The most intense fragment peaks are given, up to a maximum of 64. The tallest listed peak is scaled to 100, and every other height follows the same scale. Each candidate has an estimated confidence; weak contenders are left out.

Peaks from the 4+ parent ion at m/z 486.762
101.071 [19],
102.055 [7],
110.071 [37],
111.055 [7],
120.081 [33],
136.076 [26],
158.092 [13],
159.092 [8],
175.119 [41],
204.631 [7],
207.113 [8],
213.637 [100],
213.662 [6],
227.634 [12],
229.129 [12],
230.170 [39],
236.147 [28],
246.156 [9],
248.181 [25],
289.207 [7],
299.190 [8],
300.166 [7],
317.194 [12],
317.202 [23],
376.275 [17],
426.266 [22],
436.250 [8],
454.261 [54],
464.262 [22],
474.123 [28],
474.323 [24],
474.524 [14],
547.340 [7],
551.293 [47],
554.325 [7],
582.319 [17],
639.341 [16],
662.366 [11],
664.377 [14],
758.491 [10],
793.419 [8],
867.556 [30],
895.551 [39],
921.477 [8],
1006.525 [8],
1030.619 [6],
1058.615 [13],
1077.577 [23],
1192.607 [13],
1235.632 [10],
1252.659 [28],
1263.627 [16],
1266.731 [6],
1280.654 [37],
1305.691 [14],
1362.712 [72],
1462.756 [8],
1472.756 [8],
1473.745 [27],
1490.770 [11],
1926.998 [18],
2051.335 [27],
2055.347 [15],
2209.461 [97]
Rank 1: [+229.1629]-SHQGLDRQELSFAAR
P(correct): 99%
Theoretical neutral mass: 1943.0176 Da
Matched intensity: 56%
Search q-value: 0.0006
Protein match: Fatty acid synthase (FASN, P49327)
Protein's organism: Homo sapiens
Order not fixed by the main ion series: none
Fragment assignments: 1362.712 = y12, 454.261 = b2, 551.293 = y5, 175.119 = y1, 230.170 = tag ion, 110.071 = imm(H), 1280.654 = b9, 120.081 = imm(F), 1252.659 = a9, 1473.745 = y13-NH3, 317.202 = b1, 1077.577 = y9, 426.266 = a2, 464.262 = y4, 101.071 = imm(Q), 582.319 = b3, 639.341 = b4, 1263.627 = b9-NH3, 1305.691 = y11, 664.377 = y6, 1192.607 = y10, 158.092 = y1-NH3, 229.129 = y2-NH3, 227.634 = b2++, 317.194 = y3, 1490.770 = y13, 246.156 = y2, 1006.525 = b7-NH3, 793.419 = y7, 921.477 = y8, 1472.756 = y13-H2O, 1462.756 = b11-H2O, 436.250 = b2-H2O, 554.325 = a3, 300.166 = y3-NH3, 289.207 = a1, 102.055 = imm(E)

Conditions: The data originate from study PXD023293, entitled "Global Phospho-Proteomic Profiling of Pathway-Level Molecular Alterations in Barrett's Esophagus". This one is from Homo sapiens. Conditions of this sample: material: esophageal biopsy; multiplexed: Barrett's esophagus, paired adjacent normal and non-Barrett's control biopsies. Proteins were digested with trypsin. Instrument for these spectra: Q Exactive HF-X. The peak lists were processed by MaxQuant, which moves fragments of known charge to their 1+ m/z.